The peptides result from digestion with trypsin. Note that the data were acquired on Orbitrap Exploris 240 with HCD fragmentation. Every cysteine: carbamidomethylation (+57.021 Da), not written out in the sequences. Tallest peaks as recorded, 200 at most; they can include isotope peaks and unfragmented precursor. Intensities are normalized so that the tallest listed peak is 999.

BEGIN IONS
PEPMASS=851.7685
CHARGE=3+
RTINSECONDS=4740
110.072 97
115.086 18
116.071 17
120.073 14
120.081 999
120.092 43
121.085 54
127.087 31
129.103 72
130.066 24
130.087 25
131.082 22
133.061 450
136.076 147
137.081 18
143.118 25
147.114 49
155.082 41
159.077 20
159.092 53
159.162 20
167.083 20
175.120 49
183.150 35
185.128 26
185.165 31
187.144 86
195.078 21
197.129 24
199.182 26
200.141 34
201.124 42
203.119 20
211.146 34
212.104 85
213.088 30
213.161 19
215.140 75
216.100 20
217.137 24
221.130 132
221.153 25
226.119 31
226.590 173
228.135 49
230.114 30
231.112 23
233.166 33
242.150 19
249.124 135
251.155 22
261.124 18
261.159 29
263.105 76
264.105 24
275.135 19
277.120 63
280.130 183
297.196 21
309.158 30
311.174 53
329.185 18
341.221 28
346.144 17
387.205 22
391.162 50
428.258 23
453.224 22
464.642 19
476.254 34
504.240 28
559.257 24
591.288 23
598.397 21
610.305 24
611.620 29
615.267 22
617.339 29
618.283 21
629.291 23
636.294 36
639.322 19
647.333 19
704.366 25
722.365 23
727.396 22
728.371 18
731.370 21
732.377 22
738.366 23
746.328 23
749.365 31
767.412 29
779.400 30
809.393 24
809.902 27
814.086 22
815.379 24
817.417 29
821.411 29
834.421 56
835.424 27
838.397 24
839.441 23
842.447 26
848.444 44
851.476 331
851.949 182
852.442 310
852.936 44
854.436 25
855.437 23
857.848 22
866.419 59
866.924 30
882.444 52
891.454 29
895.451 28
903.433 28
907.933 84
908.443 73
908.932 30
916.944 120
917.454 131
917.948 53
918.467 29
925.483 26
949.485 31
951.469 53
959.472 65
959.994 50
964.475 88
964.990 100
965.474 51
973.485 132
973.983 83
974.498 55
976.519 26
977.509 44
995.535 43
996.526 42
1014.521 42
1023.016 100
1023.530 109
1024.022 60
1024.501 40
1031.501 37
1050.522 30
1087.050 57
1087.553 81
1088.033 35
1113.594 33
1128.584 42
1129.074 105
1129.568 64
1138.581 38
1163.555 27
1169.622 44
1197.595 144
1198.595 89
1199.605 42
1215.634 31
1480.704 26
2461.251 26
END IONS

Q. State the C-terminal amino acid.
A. Residue: asparagine (N).

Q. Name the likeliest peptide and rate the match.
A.
1. FENLLQHLSDPWHNTIVQTFN	strong

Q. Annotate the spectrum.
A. 110.072 -> imm. H, 120.081 -> imm. F, 121.085 -> imm. F 13C, 133.061 -> y1, 159.092 -> imm. W, 185.165 -> IV-CO internal, 187.144 -> TI-CO internal, 197.129 -> TI-H2O internal, 200.141 -> NL-CO internal, 201.124 -> LS internal, 212.104 -> QT-H2O internal, 213.088 -> DP internal, 213.161 -> IV internal, 215.140 -> TI internal, 216.100 -> NT internal, 228.135 -> NL internal, 230.114 -> QT internal, 242.150 -> LQ internal, 249.124 -> a2, 263.105 -> y2-NH3, 264.105 -> y2-NH3 13C, 277.120 -> b2, 280.130 -> y2, 311.174 -> NTI-H2O internal, 329.185 -> NTI internal, 341.221 -> NLL internal, 391.162 -> b3, 476.254 -> VQTF internal, 636.294 -> PWHNT internal, 704.366 -> y6-NH3, 728.371 -> b6-NH3, 809.393 -> b13++, 809.902 -> b13++ 13C, 866.419 -> b14++, 866.924 -> b14++ 13C, 882.444 -> b7, 907.933 -> b15-H2O++, 908.443 -> b15-H2O++ 13C, 916.944 -> b15++, 917.454 -> b15++ 13C, 917.948 -> b15++ 13C2, 964.475 -> b16-H2O++, 973.485 -> b16++, 973.983 -> b16++ 13C, 995.535 -> b8, 1023.016 -> b17++, 1087.050 -> b18++, 1087.553 -> b18++ 13C, 1197.595 -> b10, 1198.595 -> b10 13C, 1199.605 -> b10 13C2

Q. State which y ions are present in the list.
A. y1 and y2.

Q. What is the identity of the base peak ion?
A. The peak at m/z 120.081 is assigned to imm. F, which represents the immonium ion of phenylalanine.

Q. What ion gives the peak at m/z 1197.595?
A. Peak at m/z 1197.595, assigned b10: the first 10 residues (FENLLQHLSD), charge 1+.

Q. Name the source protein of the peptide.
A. Chlorophyll a-b binding protein 4, chloroplastic (LHCA4, P27521), residues 231 to 251; the same sequence is also encoded elsewhere (other genes: 1).